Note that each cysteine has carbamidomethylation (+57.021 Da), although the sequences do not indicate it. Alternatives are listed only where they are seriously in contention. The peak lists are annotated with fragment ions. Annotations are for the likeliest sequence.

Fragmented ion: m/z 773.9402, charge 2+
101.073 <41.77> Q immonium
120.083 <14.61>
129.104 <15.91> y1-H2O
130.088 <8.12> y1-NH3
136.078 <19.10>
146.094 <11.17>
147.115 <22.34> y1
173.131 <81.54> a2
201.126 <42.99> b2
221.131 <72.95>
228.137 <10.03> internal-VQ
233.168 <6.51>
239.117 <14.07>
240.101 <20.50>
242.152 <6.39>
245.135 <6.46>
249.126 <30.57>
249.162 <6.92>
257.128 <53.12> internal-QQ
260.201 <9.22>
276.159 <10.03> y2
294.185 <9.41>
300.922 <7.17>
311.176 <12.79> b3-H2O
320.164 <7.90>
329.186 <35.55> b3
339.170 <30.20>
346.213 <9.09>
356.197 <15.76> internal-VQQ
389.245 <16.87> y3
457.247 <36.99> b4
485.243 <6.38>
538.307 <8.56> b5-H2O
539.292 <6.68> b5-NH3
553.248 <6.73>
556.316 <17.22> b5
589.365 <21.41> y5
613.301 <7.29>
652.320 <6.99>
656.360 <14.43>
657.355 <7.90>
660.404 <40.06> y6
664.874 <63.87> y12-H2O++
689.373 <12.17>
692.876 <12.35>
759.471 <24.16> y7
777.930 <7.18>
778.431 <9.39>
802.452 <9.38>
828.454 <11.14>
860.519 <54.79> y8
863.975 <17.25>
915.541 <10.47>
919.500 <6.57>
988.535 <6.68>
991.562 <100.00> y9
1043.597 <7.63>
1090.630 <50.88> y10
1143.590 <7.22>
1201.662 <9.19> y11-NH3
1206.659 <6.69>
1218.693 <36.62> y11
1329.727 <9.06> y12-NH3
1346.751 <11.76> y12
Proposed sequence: TVQQVMTVASLLEK [99%]
Mods: none
Calculated mass: 1545.8436 Da
Cleavages seen: 11 of 13
Protein match: Endolytic murein transglycosylase (mltG, A0AAW9K061)
Residues: 252-265
Protein's organism: Carnobacterium maltaromaticum
Measured neutral mass: 1545.866 Da
Stretches of unproven order: T1-V2, S10-L11

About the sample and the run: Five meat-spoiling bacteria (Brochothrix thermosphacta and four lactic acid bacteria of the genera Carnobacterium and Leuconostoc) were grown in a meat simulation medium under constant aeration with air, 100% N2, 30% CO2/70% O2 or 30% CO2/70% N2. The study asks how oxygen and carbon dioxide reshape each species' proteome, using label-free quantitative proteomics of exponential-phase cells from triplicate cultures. Recorded for this sample: material: bacterial cells; medium: meat simulation medium; time: exponential growth phase. Proteolysis: trypsin. Fragmentation: HCD; instrument: Q Exactive HF-X.